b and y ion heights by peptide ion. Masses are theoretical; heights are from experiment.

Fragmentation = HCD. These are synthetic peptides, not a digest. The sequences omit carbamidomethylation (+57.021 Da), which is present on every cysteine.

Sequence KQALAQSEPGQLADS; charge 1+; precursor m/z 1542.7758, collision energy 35
• 257.161 <7> = b(2)+
• 328.198 <9> = b(3)+
• 441.282 <13> = b(4)+
• 512.319 <20> = b(5)+
• 533.257 <1> = y(5)+
• 640.378 <31> = b(6)+
• 687.331 <100> = y(7)+
• 727.410 <21> = b(7)+
• 816.373 <6> = y(8)+
• 856.452 <93> = b(8)+
• 903.405 <2> = y(9)+
• 953.505 <3> = b(9)+
• 1010.527 <5> = b(10)+
• 1031.464 <2> = y(10)+
• 1102.501 <2> = y(11)+
• 1138.585 <13> = b(11)+
• 1251.669 <10> = b(12)+
• 1322.706 <5> = b(13)+
• 1437.733 <5> = b(14)+

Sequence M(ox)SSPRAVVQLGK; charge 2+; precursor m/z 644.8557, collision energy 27
• 147.113 <34> = y(1)+
• 204.134 <100> = y(2)+
• 235.075 <12> = b(2)+
• 317.218 <62> = y(3)+
• 322.107 <3> = b(3)+
• 422.721 <9> = b(8)++
• 445.277 <16> = y(4)+
• 484.306 <6> = y(9)++
• 486.750 <59> = b(9)++
• 527.822 <3> = y(10)++
• 543.292 <6> = b(10)++
• 544.345 <12> = y(5)+
• 571.803 <6> = b(11)++
• 575.261 <3> = b(5)+
• 745.366 <22> = b(7)+
• 844.435 <47> = b(8)+
• 967.605 <3> = y(9)+
• 972.493 <78> = b(9)+
• 1054.637 <6> = y(10)+
• 1085.577 <69> = b(10)+
• 1142.599 <41> = b(11)+

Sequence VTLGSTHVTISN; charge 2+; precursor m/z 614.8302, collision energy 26
• 133.061 <64> = y(1)+
• 201.123 <72> = b(2)+
• 220.093 <100> = y(2)+
• 333.177 <8> = y(3)+
• 434.225 <5> = y(4)+
• 448.745 <9> = b(9)++
• 514.772 <18> = y(10)++
• 533.293 <4> = y(5)+
• 548.803 <5> = b(11)++
• 565.296 <12> = y(11)++
• 670.352 <5> = y(6)+
• 696.367 <31> = b(7)+
• 795.436 <18> = b(8)+
• 858.432 <12> = y(8)+
• 896.484 <58> = b(9)+
• 915.453 <67> = y(9)+
• 1009.568 <50> = b(10)+
• 1028.537 <91> = y(10)+
• 1096.600 <30> = b(11)+
• 1129.585 <27> = y(11)+

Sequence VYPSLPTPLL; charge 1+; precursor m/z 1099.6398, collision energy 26
• 263.139 <3> = b(2)+
• 342.239 <41> = y(3)+
• 360.192 <2> = b(3)+
• 443.286 <2> = y(4)+
• 447.224 <3> = b(4)+
• 540.339 <100> = y(5)+
• 560.308 <20> = b(5)+
• 653.423 <11> = y(6)+
• 657.361 <3> = b(6)+
• 758.408 <15> = b(7)+
• 837.508 <76> = y(8)+
• 968.545 <8> = b(9)+
• 1000.571 <3> = y(9)+

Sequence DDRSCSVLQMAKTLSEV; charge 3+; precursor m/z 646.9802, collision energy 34
• 118.086 <55> = y(1)+
• 247.129 <5> = y(2)+
• 334.161 <6> = y(3)+
• 361.132 <5> = b(6)++
• 387.162 <4> = b(3)+
• 410.666 <9> = b(7)++
• 467.208 <7> = b(8)++
• 474.194 <4> = b(4)+
• 531.238 <8> = b(9)++
• 548.293 <15> = y(5)+
• 560.308 <6> = y(10)++
• 634.225 <6> = b(5)+
• 676.388 <21> = y(6)+
• 721.257 <38> = b(6)+
• 746.848 <15> = b(13)++
• 820.325 <100> = b(7)+
• 878.465 <28> = y(8)+
• 933.409 <32> = b(8)+
• 1006.524 <8> = y(9)+
• 1061.468 <25> = b(9)+
• 1119.608 <4> = y(10)+
• 1192.509 <6> = b(10)+
• 1263.546 <10> = b(11)+